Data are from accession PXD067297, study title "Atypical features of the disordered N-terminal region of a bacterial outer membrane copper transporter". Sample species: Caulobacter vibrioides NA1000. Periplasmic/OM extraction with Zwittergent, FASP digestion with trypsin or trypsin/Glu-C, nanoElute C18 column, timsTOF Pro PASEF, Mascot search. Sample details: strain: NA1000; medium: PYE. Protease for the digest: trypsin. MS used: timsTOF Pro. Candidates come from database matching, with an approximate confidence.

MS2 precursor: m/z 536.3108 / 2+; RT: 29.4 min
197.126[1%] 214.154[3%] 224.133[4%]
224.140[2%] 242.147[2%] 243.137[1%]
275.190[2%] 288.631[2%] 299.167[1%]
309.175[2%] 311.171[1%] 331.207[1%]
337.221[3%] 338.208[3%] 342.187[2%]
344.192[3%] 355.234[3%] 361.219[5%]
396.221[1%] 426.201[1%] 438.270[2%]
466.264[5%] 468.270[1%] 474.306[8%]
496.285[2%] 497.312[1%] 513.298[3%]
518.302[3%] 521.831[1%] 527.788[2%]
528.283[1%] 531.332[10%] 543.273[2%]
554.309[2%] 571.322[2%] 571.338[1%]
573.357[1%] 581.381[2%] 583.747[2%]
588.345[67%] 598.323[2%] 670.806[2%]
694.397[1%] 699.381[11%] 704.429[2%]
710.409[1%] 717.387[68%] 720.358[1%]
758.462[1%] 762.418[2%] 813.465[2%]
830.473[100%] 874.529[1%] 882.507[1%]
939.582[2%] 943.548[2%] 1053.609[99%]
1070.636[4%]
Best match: QIIEGGLSVR
Reliability: 0.99
Other contenders: n/a
Modifications: none | Calculated monoisotopic mass: 1070.6084 Da | Intensity explained: 65% | Bonds covered: 7 of 9 | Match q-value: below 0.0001 | Organism: Caulobacter vibrioides
Interpreted peaks: 214.154 -> a(2); 224.140 -> b(2)-H2O; 242.147 -> b(2); 337.221 -> b(3)-H2O; 338.208 -> b(3)-NH3; 344.192 -> y(3)-NH3; 355.234 -> b(3); 361.219 -> y(3); 466.264 -> b(4)-H2O; 474.306 -> y(4); 527.788 -> precursor-NH3++; 531.332 -> y(5); 571.322 -> y(6)-NH3; 588.345 -> y(6); 598.323 -> b(6); 699.381 -> y(7)-H2O; 717.387 -> y(7); 830.473 -> y(8); 943.548 -> y(9)